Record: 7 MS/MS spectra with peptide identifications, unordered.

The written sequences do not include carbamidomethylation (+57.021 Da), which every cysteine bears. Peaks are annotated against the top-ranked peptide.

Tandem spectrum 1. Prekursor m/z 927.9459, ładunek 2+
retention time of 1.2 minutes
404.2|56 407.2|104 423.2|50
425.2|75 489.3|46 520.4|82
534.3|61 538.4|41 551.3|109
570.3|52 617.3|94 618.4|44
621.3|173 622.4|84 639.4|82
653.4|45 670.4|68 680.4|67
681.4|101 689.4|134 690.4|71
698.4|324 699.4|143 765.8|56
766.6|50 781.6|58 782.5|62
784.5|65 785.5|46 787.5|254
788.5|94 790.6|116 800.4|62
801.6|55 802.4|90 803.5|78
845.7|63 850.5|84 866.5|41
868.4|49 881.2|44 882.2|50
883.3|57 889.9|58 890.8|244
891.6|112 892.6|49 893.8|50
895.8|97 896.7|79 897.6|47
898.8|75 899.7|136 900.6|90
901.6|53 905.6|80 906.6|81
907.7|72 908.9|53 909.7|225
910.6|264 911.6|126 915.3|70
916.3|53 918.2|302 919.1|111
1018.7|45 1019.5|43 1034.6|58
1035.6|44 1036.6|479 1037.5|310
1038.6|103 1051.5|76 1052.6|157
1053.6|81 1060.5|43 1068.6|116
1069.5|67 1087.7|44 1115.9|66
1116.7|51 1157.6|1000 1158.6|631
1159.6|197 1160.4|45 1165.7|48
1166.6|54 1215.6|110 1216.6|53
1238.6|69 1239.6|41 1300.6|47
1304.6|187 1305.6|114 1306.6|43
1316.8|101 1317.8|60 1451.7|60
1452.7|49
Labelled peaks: 1157.6 [y10], 1158.6 [y10 M+1], 698.4 [b5], 787.5 [y7], 1304.6 [y11], 699.4 [b5 M+1], 790.6 [y13++], 1068.6 [b8], 1305.6 [y11 M+1], 551.3 [b4], 681.4 [b5-NH3], 788.5 [y7 M+1], 617.3 [y5], 1051.5 [b8-NH3], 1238.6 [b10], 670.4 [a5], 680.4 [b5-H2O], 1069.5 [b8 M+1], 534.3 [b4-NH3], 1451.7 [y12], 404.2 [b3], 1452.7 [y12 M+1], 489.3 [y4], 618.4 [y5 M+1], 1060.5 [y9], 1239.6 [b10 M+1]
Leading candidate: FQQFFPCIGIQQGER
ID confidence: 99%
Other possibilities: none
Precursor mass error: -5.9 ppm; Bonds covered: 8 of 14; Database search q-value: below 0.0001; Measured neutral mass: 1853.877 Da; Order not fixed by the main ion series: F1-Q2, C7-I8, G9-I10, Q12-R15

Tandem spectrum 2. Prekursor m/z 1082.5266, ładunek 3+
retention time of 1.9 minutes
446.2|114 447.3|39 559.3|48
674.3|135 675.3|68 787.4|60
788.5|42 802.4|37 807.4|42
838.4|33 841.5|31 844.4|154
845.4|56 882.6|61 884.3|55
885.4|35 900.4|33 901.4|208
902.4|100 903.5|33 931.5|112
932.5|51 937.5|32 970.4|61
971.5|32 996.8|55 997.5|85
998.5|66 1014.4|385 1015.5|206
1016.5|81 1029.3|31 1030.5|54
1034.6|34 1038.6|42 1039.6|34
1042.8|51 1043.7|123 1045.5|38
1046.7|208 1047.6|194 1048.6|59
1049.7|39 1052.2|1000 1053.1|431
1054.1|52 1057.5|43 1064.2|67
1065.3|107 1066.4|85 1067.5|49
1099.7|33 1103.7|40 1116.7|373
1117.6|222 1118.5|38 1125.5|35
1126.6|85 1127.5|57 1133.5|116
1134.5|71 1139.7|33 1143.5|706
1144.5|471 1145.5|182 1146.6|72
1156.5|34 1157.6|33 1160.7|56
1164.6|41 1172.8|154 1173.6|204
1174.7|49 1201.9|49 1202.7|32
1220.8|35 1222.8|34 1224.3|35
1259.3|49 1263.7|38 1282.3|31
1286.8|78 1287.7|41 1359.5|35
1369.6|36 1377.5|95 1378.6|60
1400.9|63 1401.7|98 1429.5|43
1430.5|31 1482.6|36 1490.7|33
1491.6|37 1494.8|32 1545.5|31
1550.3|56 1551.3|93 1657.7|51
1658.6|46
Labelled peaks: 1052.2 [y19++], 1143.5 [b10], 1144.5 [b10 M+1], 1014.4 [b9], 1116.7 [y20++], 901.4 [b8], 1015.5 [b9 M+1], 844.4 [y8], 1172.8 [y21++], 674.3 [y6], 1133.5 [y11], 446.2 [y4], 931.5 [y9], 902.4 [b8 M+1], 1377.5 [y13], 1126.6 [b10-NH3], 997.5 [b9-NH3], 1134.5 [y11 M+1], 675.3 [y6 M+1], 998.5 [b9-NH3 M+1], 787.4 [y7], 1378.6 [y13 M+1], 1127.5 [b10-NH3 M+1], 845.4 [y8 M+1], 884.3 [b8-NH3], 932.5 [y9 M+1], 559.3 [y5], 447.3 [y4 M+1], 1491.6 [y14 M+1], 1369.6 [b12], 1482.6 [b13], 1125.5 [b10-H2O], 885.4 [b8-NH3 M+1], 1490.7 [y14]
Leading candidate: NDILQM[+15.9949]AVLEPELCILDESDSGLDIDALK
ID confidence: 99%
Other possibilities: none
Precursor mass error: -4.7 ppm; Bonds covered: 14 of 28; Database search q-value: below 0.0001; Measured neutral mass: 3244.558 Da; Order not fixed by the main ion series: N1-V8, P11-E12, C14-I15, D17-E18, S19-D20, D26-K29

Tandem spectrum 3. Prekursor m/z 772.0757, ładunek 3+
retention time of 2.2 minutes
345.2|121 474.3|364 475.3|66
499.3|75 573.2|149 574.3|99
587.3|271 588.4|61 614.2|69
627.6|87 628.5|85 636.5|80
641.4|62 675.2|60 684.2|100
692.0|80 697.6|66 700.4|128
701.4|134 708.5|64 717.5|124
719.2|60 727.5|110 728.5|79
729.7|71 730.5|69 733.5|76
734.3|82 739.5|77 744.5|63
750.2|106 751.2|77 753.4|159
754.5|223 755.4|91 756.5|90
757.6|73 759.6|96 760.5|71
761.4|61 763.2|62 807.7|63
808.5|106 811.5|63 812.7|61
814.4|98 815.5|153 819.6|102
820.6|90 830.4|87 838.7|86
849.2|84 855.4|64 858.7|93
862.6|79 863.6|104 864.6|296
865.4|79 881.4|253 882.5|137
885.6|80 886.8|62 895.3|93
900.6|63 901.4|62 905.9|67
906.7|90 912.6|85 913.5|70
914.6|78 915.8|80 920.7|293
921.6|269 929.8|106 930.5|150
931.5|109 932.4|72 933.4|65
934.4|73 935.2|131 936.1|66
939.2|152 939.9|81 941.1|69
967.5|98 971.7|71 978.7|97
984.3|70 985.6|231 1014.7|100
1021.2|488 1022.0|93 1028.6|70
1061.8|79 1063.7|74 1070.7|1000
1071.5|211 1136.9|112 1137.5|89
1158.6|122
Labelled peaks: 1070.7 [b20++], 1021.2 [b19++], 474.3 [y4], 864.6 [b16++], 587.3 [y5], 881.4 [b9], 985.6 [b18++], 815.5 [y7], 930.5 [y8], 882.5 [b9 M+1], 700.4 [y6], 717.5 [y12++], 1158.6 [y10], 345.2 [y3], 931.5 [y8 M+1], 830.4 [y14++], 1028.6 [b10], 475.3 [y4 M+1], 588.4 [y5 M+1]
Leading candidate: QIIGADGLIFQDLDDLIEAVR
ID confidence: 99%
Other possibilities: none
Precursor mass error: -7.1 ppm; Bonds covered: 12 of 20; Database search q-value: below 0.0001; Measured neutral mass: 2313.205 Da; Order not fixed by the main ion series: Q1-G7, D12-L13

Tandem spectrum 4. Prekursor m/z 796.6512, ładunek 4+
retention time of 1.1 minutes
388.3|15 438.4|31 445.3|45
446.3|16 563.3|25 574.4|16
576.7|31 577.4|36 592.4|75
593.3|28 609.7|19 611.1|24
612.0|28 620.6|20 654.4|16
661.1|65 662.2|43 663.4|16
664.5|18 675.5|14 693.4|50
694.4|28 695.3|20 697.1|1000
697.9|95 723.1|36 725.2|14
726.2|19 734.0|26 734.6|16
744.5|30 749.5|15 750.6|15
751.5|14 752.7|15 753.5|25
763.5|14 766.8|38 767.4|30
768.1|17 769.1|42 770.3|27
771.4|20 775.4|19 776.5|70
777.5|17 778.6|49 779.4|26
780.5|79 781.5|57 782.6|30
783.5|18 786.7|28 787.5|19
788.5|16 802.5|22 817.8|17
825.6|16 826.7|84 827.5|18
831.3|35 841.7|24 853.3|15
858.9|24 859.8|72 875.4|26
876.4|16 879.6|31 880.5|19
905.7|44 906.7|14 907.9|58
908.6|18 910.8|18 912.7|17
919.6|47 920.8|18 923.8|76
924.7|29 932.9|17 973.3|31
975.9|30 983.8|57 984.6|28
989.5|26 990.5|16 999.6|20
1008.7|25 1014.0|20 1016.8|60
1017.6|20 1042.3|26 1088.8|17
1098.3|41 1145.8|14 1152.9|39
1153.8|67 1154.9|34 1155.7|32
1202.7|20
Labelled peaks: 826.7 [b15++], 780.5 [y7], 592.4 [y5], 776.5 [b7], 693.4 [y6], 445.3 [y4], 879.6 [y8], 694.4 [y6 M+1], 593.3 [y5 M+1], 989.5 [b9], 875.4 [b8], 563.3 [b5], 880.5 [y8 M+1], 777.5 [b7 M+1], 446.3 [y4 M+1], 990.5 [b9 M+1], 876.4 [b8 M+1]
Leading candidate: RGDYAVNVNYSVQNAGEKPLEVSTFGQLK
ID confidence: 99%
Other possibilities: none
Precursor mass error: -7.5 ppm; Bonds covered: 10 of 28; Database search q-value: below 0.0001; Measured neutral mass: 3182.576 Da; Order not fixed by the main ion series: R1-A5, V6-N7, Y10-A15, G16-E21, G26-K29

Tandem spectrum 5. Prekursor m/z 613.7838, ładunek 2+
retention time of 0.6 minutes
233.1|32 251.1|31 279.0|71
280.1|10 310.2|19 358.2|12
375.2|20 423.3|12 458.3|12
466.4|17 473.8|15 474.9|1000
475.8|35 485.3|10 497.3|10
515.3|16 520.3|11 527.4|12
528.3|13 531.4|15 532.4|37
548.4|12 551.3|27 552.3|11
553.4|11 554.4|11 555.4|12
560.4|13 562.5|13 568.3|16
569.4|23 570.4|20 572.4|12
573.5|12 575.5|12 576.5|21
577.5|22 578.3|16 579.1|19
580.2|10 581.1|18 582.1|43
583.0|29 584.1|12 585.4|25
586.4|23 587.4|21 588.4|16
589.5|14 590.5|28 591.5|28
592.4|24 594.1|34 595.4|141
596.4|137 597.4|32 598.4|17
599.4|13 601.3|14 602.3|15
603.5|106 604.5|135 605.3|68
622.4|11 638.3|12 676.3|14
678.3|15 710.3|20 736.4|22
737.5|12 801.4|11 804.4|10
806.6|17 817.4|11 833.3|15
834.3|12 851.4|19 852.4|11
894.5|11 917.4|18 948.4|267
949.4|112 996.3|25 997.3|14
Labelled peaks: 474.9 [y8++], 948.4 [y8], 949.4 [y8 M+1], 279.0 [b2], 532.4 [y9++], 251.1 [a2], 551.3 [y4], 736.4 [y6], 737.5 [y6 M+1], 552.3 [y4 M+1]
Leading candidate: YDPDNAQIYK
ID confidence: 99%
Other possibilities: none
Precursor mass error: -6.9 ppm; Bonds covered: 4 of 9; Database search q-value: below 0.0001; Measured neutral mass: 1225.553 Da; Order not fixed by the main ion series: P3-D4, N5-A6, Q7-K10

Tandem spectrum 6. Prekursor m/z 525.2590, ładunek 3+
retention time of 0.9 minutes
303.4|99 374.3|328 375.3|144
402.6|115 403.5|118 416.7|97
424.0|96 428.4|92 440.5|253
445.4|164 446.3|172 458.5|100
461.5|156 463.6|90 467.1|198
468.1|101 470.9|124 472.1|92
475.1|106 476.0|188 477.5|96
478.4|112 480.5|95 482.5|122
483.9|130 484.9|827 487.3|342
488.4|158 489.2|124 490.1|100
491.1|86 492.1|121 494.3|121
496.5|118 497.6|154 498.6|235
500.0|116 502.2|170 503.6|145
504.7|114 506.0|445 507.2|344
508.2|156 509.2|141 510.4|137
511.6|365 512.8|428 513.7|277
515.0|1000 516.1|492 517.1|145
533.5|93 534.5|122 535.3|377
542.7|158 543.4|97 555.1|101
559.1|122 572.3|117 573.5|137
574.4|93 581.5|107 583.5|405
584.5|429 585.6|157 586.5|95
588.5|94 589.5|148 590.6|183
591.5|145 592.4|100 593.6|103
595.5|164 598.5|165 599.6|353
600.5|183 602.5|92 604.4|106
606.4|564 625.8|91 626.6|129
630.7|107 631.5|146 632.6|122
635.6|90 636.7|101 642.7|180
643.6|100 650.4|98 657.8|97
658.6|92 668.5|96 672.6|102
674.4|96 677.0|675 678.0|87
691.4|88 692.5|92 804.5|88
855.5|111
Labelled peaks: 484.9 [b9++], 606.4 [y5], 535.3 [y4], 855.5 [b8], 428.4 [b8++]
Leading candidate: QLNQAADNLACSLR
ID confidence: 90%
Other possibilities: none
Precursor mass error: -8.0 ppm; Bonds covered: 3 of 13; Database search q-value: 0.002; Measured neutral mass: 1572.755 Da; Order not fixed by the main ion series: Q1-N8, C11-R14

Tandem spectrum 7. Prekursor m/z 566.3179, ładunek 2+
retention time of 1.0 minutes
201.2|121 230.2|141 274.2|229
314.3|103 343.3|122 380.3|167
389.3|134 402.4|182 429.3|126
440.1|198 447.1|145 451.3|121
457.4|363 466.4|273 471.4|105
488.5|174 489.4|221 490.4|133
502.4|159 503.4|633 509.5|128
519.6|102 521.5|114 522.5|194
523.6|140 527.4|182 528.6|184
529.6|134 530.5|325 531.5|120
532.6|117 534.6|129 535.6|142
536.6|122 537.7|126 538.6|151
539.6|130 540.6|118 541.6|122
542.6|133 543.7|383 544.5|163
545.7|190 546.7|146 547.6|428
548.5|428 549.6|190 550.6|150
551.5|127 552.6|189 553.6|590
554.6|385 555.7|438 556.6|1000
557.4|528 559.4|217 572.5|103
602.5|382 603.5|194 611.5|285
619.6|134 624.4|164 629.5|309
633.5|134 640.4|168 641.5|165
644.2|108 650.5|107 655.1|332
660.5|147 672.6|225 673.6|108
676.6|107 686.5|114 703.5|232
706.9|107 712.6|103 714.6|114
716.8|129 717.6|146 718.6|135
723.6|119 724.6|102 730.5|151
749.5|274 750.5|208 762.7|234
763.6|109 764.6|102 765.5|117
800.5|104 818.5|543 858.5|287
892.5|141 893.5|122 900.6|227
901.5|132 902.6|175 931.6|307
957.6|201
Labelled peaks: 503.4 [y4], 818.5 [y7], 602.5 [y5], 530.5 [b5], 629.5 [b6], 931.6 [y8], 858.5 [b8], 611.5 [b6-H2O], 703.5 [y6], 274.2 [y2], 957.6 [b9], 603.5 [y5 M+1], 402.4 [y3], 730.5 [b7], 429.3 [b4], 201.2 [b2], 531.5 [b5 M+1], 686.5 [y6-NH3], 800.5 [y7-H2O], 314.3 [b3]
Leading candidate: SLIDTVTQVR
ID confidence: 99%
Other possibilities: none
Precursor mass error: -7.3 ppm; Bonds covered: 8 of 9; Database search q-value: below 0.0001; Measured neutral mass: 1130.621 Da; Order not fixed by the main ion series: S1-L2

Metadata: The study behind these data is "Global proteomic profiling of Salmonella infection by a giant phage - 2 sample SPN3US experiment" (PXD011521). Digestion protease: trypsin. The measurements were made on LTQ Orbitrap Velos. MS2 resolution: low (0.5 m/z tolerance).